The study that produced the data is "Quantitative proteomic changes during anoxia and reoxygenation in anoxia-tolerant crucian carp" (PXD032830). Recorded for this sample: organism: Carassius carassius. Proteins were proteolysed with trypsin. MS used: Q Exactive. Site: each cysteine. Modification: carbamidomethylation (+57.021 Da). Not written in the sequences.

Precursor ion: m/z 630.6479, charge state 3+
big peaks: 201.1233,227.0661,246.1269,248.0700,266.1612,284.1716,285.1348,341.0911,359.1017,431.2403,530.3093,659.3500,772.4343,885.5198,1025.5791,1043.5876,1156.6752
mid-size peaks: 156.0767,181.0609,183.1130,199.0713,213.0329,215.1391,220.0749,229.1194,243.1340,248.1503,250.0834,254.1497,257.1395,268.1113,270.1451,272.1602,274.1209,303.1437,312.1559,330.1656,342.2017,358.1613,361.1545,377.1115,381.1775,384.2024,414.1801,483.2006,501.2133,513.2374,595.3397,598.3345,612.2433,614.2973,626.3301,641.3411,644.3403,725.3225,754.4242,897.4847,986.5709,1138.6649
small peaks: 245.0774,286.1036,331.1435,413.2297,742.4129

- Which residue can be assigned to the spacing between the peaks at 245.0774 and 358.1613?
  The spacing of 113.0839 matches leucine or isoleucine (L/I), whose residue mass is 113.0841.

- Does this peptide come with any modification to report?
  Yes. To report: acetylation on the N-terminus.

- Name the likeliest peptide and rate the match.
  [Acetyl]-SDLESCLGTIIEVFHK
Reliability: 0.99

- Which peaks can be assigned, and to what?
  284.17 (y(2) +HK); 431.24 (y(3) +F); 530.31 (y(4) +V); 659.35 (y(5) +E); 772.43 (y(6) +I); 885.52 (y(7) +I); 986.57 (y(8) +T); 1043.59 (y(9) +G); 1156.68 (y(10) +L); 245.08 (b(2) +[Acetyl]-SD); 358.16 (b(3) +L); 266.16 (y(2)-H2O); 413.23 (y(3)-H2O); 641.34 (y(5)-H2O); 754.42 (y(6)-H2O); 1025.58 (y(9)-H2O); 1138.66 (y(10)-H2O); 227.07 (b(2)-H2O); 330.17 (a(3)); 201.12 (int(DL-CO)); 215.14 (int(TI)); 220.07 (int(SC-CO)); 229.12 (int(DL)); 243.13 (int(LE)); 246.13 (int(CL-CO)); 248.07 (int(SC)); 254.15 (int(LGT-H2O)); 257.14 (int(FH-CO)); 272.16 (int(LGT)); 274.12 (int(CL)); 285.13 (int(FH)); 331.14 (int(CLG)); 342.20 (int(IEV)); 359.10 (int(ESC-H2O)); 361.15 (int(SCL)); 377.11 (int(ESC)); 384.20 (int(VFH))

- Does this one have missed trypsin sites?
  Missed sites: 0.

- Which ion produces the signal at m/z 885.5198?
  m/z 885.5198 is assigned as y(7), that is, the last 7 residues (IIEVFHK), charge 1+.